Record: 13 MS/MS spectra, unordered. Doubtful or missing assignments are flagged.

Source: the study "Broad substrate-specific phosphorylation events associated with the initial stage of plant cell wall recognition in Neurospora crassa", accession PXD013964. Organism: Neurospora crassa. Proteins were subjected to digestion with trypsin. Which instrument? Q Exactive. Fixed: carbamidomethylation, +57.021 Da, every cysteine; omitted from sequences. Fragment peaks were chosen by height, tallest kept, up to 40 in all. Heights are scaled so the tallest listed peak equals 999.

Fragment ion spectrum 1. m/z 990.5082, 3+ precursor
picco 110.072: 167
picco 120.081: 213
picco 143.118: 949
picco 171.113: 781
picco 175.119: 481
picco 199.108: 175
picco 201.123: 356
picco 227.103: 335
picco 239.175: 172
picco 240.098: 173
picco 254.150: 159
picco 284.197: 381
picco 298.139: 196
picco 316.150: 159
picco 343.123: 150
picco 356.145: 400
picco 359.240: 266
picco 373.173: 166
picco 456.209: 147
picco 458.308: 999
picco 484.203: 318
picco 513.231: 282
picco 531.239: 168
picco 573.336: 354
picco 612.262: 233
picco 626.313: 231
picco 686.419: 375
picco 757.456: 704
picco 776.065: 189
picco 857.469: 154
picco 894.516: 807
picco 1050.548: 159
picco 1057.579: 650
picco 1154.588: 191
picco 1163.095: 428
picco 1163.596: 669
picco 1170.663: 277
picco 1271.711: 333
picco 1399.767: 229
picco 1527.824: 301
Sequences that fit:
1. GILSDGTPEEQQSVQQTLYHALDVALR at M+1 (prob. 95%)
PTMs: none
Molecular formula: C128H206N36O45
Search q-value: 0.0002
Protein match: Valine--tRNA ligase, mitochondrial (cyt-20, P28350)
Neutral mass: 2968.503 Da (M+1 peak)
Peak annotations:
110.07	immonium H
143.12	a2
171.11	b2
175.12	y1
199.11	int. TP
201.12	int. LS
227.10	int. PE
284.20	b3
298.14	int. LSD-H2O
316.15	int. LSD
356.15	int. PEE
359.24	y3
373.17	int. LSDG
458.31	y4
484.20	int. PEEQ
573.34	y5
612.26	int. PEEQQ
626.31	b7-H2O
686.42	y6
757.46	y7
857.47	y15++
894.52	y8
1057.58	y9
1154.59	y20-NH3++
1163.10	y20++
1163.60	y20++ isotope
1170.66	y10
1271.71	y11
1399.77	y12
1527.82	y13

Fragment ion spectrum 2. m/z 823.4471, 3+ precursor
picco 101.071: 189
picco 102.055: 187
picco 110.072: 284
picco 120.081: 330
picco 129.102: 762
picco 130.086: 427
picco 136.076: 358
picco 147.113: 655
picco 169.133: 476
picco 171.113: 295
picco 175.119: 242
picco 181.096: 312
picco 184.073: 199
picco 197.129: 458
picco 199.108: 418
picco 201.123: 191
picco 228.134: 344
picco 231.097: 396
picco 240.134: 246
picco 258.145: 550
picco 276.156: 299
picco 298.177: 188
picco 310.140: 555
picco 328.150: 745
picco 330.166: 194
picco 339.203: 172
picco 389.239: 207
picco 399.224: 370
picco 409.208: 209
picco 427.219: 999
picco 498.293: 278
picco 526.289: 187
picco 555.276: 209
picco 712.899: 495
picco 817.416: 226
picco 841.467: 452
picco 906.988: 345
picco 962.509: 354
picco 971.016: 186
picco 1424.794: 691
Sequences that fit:
1. VPTEVQMGSLPLQLRPEMALEK at M+2 (prob. 99%)
PTMs: none
Molecular formula: C108H184N28O33S2
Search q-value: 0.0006
Protein match: ATP-dependent RNA helicase rok1 (drh-16, Q7SFC8)
Neutral mass: 2467.319 Da (M+2 peak)
Peak annotations:
101.07	immonium Q
102.06	immonium E
129.10	y1-H2O
130.09	y1-NH3
147.11	y1
169.13	a2
171.11	int. PT-CO
181.10	int. PT-H2O
197.13	b2
199.11	int. PT
201.12	int. SL
228.13	int. VQ
231.10	int. TE
258.15	y2-H2O
276.16	y2
298.18	b3
310.14	int. PTE-H2O
328.15	int. PTE
330.17	int. TEV
339.20	int. PLQ
389.24	y3
399.22	a4
409.21	y7++
427.22	b4
498.29	a5
526.29	b5
555.28	int. PTEVQ
712.90	y12++
817.42	y7
841.47	y15++
906.99	y16++
962.51	y17-NH3++
971.02	y17++
1424.79	y12

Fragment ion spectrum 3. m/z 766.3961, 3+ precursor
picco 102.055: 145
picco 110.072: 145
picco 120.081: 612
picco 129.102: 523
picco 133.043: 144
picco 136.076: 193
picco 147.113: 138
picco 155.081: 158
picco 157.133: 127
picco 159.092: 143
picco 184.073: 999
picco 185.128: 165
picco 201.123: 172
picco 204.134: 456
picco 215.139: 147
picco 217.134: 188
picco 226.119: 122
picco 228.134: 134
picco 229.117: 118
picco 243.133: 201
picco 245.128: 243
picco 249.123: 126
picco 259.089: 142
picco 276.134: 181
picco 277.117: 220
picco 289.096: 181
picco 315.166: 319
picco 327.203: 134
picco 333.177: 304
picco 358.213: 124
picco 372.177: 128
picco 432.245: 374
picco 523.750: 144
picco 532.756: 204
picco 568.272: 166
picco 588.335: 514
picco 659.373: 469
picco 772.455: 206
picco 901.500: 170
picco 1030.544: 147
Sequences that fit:
1. EFAKFESAATALEEIAGVVEGK at M+1 (prob. 90%)
PTMs: none
Molecular formula: C103H162N24O35
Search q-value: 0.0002
Protein match: Nucleolar protein 58 (nop-58, Q8X066)
Neutral mass: 2296.166 Da (M+1 peak)
Peak annotations:
102.06	a1
120.08	immonium F
129.10	y1-H2O
147.11	y1
157.13	int. AL-CO
185.13	int. AL
201.12	int. VE-CO
204.13	y2
215.14	int. LE-CO
228.13	int. AGV
229.12	int. VE
243.13	int. LE
249.12	a2
277.12	b2
315.17	y3-H2O
327.20	int. AGVV
333.18	y3
372.18	int. LEE
432.25	y4
532.76	b10-H2O++
568.27	b11-H2O++
588.34	y6
659.37	y7
772.46	y8
901.50	y9
1030.54	y10

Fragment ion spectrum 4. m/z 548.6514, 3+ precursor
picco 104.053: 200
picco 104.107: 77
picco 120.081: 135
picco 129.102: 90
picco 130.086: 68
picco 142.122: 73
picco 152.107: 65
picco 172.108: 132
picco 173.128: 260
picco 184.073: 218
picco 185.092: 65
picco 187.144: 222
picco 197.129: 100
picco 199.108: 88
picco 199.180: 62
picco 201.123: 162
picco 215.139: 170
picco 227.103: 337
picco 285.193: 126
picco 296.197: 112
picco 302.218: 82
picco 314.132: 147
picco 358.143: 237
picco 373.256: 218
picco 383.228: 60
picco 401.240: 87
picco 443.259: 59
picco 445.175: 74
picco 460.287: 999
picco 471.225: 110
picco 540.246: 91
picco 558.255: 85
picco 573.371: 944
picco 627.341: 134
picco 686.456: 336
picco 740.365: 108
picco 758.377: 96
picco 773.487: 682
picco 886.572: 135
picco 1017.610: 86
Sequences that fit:
1. LTVSPEMLSLLSALR[Methyl] (prob. 90%)
PTMs: methylation on R15
Molecular formula: C73H130N18O22S
Precursor error: -0.2 ppm
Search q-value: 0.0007
Protein match: Phosphomannomutase (sec53, Q7SCR9)
Neutral mass: 1642.932 Da
Peak annotations:
104.05	immonium M
172.11	y1-NH3
173.13	int. TV-CO
185.09	int. SP
187.14	a2
197.13	b2-H2O
199.11	int. PE-CO
201.12	int. TV
215.14	b2
227.10	int. PE
285.19	y2-NH3
296.20	b3-H2O
302.22	y2
314.13	int. SPE
358.14	int. PEM
373.26	y3
383.23	b4-H2O
401.24	b4
443.26	y4-NH3
445.18	int. SPEM
460.29	y4
471.23	int. PEML
558.26	int. PEMLS
573.37	y5
627.34	b6
686.46	y6
740.37	b7-H2O
758.38	b7
773.49	y7
886.57	y8
1017.61	y9

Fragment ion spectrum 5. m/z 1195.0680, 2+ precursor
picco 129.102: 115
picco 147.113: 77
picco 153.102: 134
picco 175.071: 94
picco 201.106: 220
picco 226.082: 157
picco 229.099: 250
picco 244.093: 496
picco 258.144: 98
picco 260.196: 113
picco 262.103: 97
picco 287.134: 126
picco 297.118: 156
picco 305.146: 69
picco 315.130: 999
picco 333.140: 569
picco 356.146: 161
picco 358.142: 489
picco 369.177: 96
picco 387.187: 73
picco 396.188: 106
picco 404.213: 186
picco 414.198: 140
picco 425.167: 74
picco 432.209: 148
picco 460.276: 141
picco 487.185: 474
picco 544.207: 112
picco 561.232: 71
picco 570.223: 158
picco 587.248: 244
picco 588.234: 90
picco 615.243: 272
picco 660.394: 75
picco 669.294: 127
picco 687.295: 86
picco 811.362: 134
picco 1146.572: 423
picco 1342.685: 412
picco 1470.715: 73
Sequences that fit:
1. SSSAVPMEEGAPVPEEMTVAEIK at M+1 (prob. 90%)
PTMs: none
Molecular formula: C101H166N24O38S2
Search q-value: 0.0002
Protein match: 12-oxophytodienoate reductase 1 (mig-3, Q7RWB4)
Neutral mass: 2388.121 Da (M+1 peak)
Peak annotations:
129.10	y1-H2O
147.11	y1
175.07	b2
201.11	int. PM-CO
229.10	int. PM
244.09	b3-H2O
258.14	int. SAV
260.20	y2
262.10	b3
305.15	a4
315.13	b4-H2O
333.14	b4
356.15	int. PEE
358.14	int. PME
404.21	a5
414.20	b5-H2O
432.21	b5
460.28	y4
487.19	int. PMEE
544.21	int. PMEEG
588.23	int. PEEMT
615.24	int. PMEEGA
660.39	y6
1146.57	y10
1342.69	y12

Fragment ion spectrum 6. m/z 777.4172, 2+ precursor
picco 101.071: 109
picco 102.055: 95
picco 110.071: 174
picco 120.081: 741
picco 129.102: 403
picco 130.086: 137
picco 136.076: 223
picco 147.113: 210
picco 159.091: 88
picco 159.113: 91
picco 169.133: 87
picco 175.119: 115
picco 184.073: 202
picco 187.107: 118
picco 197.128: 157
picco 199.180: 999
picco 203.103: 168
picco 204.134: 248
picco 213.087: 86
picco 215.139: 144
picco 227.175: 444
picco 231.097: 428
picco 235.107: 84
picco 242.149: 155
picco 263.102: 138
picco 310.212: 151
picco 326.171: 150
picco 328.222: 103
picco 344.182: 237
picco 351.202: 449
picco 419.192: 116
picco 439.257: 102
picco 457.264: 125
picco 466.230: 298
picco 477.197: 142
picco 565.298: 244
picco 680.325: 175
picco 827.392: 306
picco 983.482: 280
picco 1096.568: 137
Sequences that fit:
1. IITELGVFDVDFGK at M+1 (prob. 99%)
PTMs: none
Molecular formula: C73H113N15O22
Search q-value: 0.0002
Protein match: Succinyl-CoA:3-ketoacid-coenzyme A transferase (NCU06881, Q7S3H2)
Neutral mass: 1552.820 Da (M+1 peak)
Peak annotations:
102.06	immonium E
120.08	immonium F
129.10	y1-H2O
130.09	y1-NH3
147.11	y1
187.11	y2-NH3
197.13	int. IT-H2O
199.18	a2
203.10	int. TE-CO
204.13	y2
213.09	int. TE-H2O
215.14	int. IT
227.18	b2
231.10	int. TE
235.11	int. FD-CO
263.10	int. FD
310.21	b3-H2O
326.17	int. ITE-H2O
328.22	b3
344.18	int. ITE
351.20	y3
419.19	int. GVFD
439.26	b4-H2O
457.26	b4
466.23	y4
477.20	int. FDVD
565.30	y5
680.33	y6
827.39	y7
983.48	y9
1096.57	y10

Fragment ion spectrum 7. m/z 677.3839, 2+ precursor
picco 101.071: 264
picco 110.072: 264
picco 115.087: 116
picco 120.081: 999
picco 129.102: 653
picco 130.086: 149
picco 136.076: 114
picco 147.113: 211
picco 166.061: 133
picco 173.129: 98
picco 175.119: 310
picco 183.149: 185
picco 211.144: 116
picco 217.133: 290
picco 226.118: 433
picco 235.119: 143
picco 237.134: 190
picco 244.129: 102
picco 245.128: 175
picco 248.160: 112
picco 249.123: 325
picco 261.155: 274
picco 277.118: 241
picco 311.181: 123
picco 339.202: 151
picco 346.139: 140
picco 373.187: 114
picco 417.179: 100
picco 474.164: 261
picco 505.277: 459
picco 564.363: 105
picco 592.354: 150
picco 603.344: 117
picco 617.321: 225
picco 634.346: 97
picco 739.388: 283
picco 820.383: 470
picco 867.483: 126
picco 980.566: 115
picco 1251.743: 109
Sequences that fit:
1. FPQIKPHPFNK at M+1 (prob. 99%)
PTMs: none
Molecular formula: C66H97N17O14
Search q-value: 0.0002
Protein match: Protein kinase gsk3 (prk-1, V5ILY7)
Neutral mass: 1352.753 Da (M+1 peak)
Peak annotations:
101.07	immonium Q
110.07	immonium H
120.08	immonium F
129.10	y1-H2O
130.09	y1-NH3
147.11	y1
217.13	a2
226.12	int. PQ
235.12	int. PH
244.13	y2-NH3
245.13	b2
261.16	y2
339.20	int. PQI
373.19	b3
505.28	y4
603.34	y10++
739.39	y6
867.48	y7
980.57	y8

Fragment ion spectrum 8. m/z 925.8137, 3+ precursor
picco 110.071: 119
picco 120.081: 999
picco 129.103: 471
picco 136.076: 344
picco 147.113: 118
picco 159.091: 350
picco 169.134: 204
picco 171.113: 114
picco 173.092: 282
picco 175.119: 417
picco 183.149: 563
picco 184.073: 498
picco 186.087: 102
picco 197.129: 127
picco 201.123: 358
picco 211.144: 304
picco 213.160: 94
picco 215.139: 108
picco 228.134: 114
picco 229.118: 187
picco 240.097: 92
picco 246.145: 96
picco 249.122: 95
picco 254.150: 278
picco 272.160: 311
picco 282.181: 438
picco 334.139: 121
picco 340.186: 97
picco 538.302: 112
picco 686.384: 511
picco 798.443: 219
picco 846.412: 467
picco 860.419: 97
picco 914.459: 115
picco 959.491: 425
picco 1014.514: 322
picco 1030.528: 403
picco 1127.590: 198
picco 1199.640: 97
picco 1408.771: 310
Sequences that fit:
1. TFSMQGTASSPGVIPLAITDIFSYIR at M+3 (prob. 75%)
2. TFSMQ[Deamidated]GTASSPGVIPLAITDIFSYIR at M+2 (prob. 10%)
3. another sequence or form (prob. 15%)
Protein match: Kinesin-like protein KIP2 (NCU02626, Q7SDI4)
Neutral mass: 2774.419 Da (M+3 peak)
Peak annotations (best match):
120.08	immonium F
136.08	immonium Y
175.12	y1
249.12	b2
254.15	int. PGV
282.18	int. PLA
538.30	y4
798.44	y6
1014.51	y8
1127.59	y9
1408.77	y12

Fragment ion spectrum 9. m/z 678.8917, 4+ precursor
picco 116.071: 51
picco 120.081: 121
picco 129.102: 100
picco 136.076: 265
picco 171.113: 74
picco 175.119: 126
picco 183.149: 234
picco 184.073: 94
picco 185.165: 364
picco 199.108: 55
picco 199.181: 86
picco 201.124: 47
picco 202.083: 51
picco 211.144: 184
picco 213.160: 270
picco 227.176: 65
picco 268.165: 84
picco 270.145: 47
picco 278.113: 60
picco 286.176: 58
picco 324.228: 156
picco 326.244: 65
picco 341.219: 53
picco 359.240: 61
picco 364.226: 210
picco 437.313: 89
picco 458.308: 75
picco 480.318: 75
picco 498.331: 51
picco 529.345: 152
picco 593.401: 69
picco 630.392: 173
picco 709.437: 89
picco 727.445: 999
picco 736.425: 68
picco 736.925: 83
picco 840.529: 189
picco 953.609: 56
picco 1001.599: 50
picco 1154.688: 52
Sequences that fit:
1. LVIATLYNLLSNNQNSLLPTAVLAR at M+1 (prob. 80%)
2. LVIATLYNLLSN[Deamidated]NQNSLLPTAVLAR (prob. 5%)
3. LVIATLYNLLSNN[Deamidated]QNSLLPTAVLAR (prob. 5%)
Protein match: V-type proton ATPase subunit H (vma-13, Q7SGA4)
Neutral mass: 2711.538 Da (M+1 peak)
Peak annotations (best match):
136.08	immonium Y
171.11	int. AV
175.12	y1
183.15	int. LP-CO
184.07	int. SN-H2O
185.17	a2
199.11	int. PT
199.18	int. LL-CO
201.12	int. LS
202.08	int. SN
211.14	int. LP
213.16	b2
227.18	int. LL
268.17	int. IAT-H2O
270.15	int. PTA
278.11	int. YN
286.18	int. IAT
324.23	int. LLP
326.24	b3
341.22	int. NLL
359.24	y3
364.23	y7++
458.31	y4
480.32	b5-H2O
498.33	b5
529.35	y5
593.40	b6-H2O
630.39	y6
709.44	y7-H2O
727.45	y7
840.53	y8
953.61	y9
1001.60	b9
1154.69	y11

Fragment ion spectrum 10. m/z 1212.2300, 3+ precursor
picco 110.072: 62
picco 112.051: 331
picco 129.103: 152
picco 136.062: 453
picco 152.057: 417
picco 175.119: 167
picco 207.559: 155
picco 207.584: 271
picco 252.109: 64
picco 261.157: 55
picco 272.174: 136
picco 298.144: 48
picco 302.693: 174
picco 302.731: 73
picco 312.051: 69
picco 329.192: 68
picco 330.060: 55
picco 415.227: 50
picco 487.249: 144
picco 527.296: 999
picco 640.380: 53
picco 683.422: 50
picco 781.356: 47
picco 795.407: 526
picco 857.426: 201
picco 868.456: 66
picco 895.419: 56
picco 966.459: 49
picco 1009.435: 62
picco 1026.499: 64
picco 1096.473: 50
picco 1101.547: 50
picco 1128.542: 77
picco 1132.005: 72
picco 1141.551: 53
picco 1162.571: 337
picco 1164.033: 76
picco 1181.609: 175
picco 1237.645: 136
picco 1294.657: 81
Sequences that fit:
1. HNSVTGNNANGPAASVS[Phospho]PSSGGPPTGPSNANNIPTGPR at M+2 (prob. 50%)
2. HNSVTGNNANGPAAS[Phospho]VSPSSGGPPTGPSNANNIPTGPR at M+2 (prob. 20%)
3. HNSVTGNNAN[Deamidated]GPAAS[Phospho]VSPSSGGPPTGPSNANNIPTGPR at M+1 (prob. 10%)
4. another sequence or form (prob. 20%)
Neutral mass: 3633.668 Da (M+2 peak)
Peak annotations (best match):
110.07	immonium H
175.12	y1
252.11	b2
272.17	y2
329.19	y3
527.30	y5
640.38	y6
795.41	y16++
868.46	y8
895.42	b9
1009.44	b10
1237.65	y12
1294.66	y13

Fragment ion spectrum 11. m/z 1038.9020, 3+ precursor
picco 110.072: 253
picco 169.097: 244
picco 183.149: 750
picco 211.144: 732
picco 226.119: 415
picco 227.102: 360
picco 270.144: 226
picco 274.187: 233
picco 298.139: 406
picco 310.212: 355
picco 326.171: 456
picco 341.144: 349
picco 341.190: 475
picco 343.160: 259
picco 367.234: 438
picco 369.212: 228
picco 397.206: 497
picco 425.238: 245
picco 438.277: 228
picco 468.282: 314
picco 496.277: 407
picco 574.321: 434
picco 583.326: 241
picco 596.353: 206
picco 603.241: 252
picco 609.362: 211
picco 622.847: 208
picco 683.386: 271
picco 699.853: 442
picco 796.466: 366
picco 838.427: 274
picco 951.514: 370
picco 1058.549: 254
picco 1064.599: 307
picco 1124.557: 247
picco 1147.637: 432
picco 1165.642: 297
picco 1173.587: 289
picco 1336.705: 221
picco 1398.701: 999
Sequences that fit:
1. APEVVLNDLITPLVGALPQDFDLSAALHGK at M+1 (prob. 98%)
PTMs: none
Molecular formula: C142H229N35O43
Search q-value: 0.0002
Protein match: eIF-2-alpha kinase activator GCN1 (NCU05803, Q7S5P0)
Neutral mass: 3113.684 Da (M+1 peak)
Peak annotations:
110.07	immonium H
169.10	b2
183.15	int. PL-CO
211.14	int. PL
226.12	int. PQ
227.10	int. PE
270.14	a3
298.14	b3
310.21	int. PLV
326.17	int. PEV
341.14	int. PQD
341.19	y3
343.16	int. LND
367.23	int. PLVG
369.21	a4
397.21	b4
425.24	int. PEVV
468.28	a5
496.28	b5
596.35	y6
603.24	int. PQDFD
609.36	b6
683.39	y7
699.85	y13++
796.47	y8
838.43	b8
951.51	b9
1058.55	y10
1064.60	b10
1147.64	b11-H2O
1165.64	b11
1173.59	y11
1398.70	y13

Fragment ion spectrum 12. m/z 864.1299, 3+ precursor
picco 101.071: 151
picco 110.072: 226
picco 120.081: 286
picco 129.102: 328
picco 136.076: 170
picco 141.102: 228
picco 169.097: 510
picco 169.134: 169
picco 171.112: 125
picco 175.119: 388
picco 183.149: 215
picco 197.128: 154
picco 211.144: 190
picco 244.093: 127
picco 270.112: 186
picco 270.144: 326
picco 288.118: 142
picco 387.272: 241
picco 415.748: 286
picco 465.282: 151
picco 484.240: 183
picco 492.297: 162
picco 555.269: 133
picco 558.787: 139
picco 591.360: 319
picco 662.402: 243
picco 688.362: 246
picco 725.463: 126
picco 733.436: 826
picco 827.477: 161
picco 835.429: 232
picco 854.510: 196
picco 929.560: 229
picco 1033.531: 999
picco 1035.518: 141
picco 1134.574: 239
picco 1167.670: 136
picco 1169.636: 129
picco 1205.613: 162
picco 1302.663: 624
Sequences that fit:
1. ILQHVAAPVATDAPATPTFGEDLVR at M+1 (prob. 99%)
PTMs: none
Molecular formula: C116H185N31O36
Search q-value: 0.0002
Protein match: KH domain-containing protein (NCU05266, Q7S859)
Neutral mass: 2589.368 Da (M+1 peak)
Peak annotations:
101.07	immonium Q
110.07	immonium H
120.08	immonium F
141.10	int. AP-CO
169.10	int. AP
169.13	int. PV-CO
171.11	int. VA
175.12	y1
197.13	int. PV
270.14	int. PAT
288.12	int. ATD
387.27	y3
415.75	b8++
465.28	b9++
484.24	int. PVATD
492.30	b4
558.79	y10-H2O++
591.36	b5
662.40	b6
688.36	y6
733.44	b7
835.43	y7
929.56	b9
1033.53	y9
1134.57	y10
1205.61	y11
1302.66	y12

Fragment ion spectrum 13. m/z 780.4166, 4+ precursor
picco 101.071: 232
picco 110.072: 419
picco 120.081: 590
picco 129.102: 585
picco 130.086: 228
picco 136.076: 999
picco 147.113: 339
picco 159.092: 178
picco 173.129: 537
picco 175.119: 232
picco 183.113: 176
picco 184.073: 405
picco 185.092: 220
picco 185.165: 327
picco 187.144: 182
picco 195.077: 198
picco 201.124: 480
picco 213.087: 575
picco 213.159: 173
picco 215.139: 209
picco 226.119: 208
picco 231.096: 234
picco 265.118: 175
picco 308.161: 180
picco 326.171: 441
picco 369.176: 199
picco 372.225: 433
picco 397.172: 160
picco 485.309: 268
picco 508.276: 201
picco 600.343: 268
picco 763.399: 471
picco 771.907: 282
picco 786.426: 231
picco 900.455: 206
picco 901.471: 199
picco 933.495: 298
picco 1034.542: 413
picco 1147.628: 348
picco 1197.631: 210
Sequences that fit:
1. ETIVTVLTPIRYELEYPSIHYDLPQK at M+1 (prob. 90%)
PTMs: none
Molecular formula: C145H225N33O43
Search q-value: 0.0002
Protein match: 3-hydroxy-3-methylglutaryl coenzyme A reductase (NCU00712, Q7SET4)
Neutral mass: 3117.637 Da (M+1 peak)
Peak annotations:
101.07	immonium Q
110.07	immonium H
129.10	y1-H2O
130.09	y1-NH3
136.08	immonium Y
147.11	y1
173.13	int. VT-CO
183.11	int. VT-H2O
185.09	int. PS
185.17	int. IV-CO
187.14	int. TI-CO
201.12	int. VT
213.09	b2-H2O
213.16	int. IV
215.14	int. TI
226.12	int. PQ
231.10	b2
326.17	b3-H2O
372.23	y3
485.31	y4
600.34	y5
763.40	y6
900.46	y7
1197.63	y10